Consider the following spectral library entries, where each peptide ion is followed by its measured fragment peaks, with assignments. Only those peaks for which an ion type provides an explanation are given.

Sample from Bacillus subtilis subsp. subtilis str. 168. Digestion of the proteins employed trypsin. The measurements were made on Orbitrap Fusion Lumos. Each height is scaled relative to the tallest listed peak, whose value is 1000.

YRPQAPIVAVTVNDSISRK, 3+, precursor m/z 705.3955
<pre>
"136.076","92" = Imm-Y
"143.118","44" = int VA-CO
"147.113","48" = y1
"171.113","45" = int VA
"173.128","73" = int VT-CO
"201.123","133" = int VT
"303.145","54" = b2-NH3
"308.663","62" = b5 2+
"320.171","61" = b2
"357.190","305" = b6 2+
"390.246","74" = y3
"410.219","131" = y7 2+
"413.732","186" = b7 2+
"459.753","166" = y8 2+
"463.266","565" = b8 2+
"498.785","614" = b9 2+
"510.277","92" = y9 2+
"548.319","205" = b10 2+
"559.812","102" = y10 2+
"560.313","122" = y10 2+ iso1
"589.838","316" = b11-H2O 2+
"590.362","339" = y5
"595.330","50" = y11 2+
"598.843","266" = b11 2+
"616.320","216" = b5
"639.372","84" = b12-H2O 2+
"699.391","138" = p-H2O 3+
"699.722","290" = p-NH3 3+
"762.913","68" = b14 2+
"801.419","68" = y7-H2O
"802.406","108" = y7-NH3
"819.431","786" = y7
"826.457","598" = b7
"898.007","154" = y17 2+
"918.499","488" = y8
"925.524","386" = b8
"984.533","57" = b18 2+
"996.562","641" = b9
"1002.526","88" = y9-NH3
"1019.547","1000" = y9
"1095.631","193" = b10
"1118.616","246" = y10
"1172.629","79" = y11-NH3
"1178.667","122" = b11-H2O
"1189.653","286" = y11
"1196.676","115" = b11
"1288.722","55" = y12
"1295.738","53" = b12
"1296.740","63" = b12 iso1
</pre>
Confidence: 99%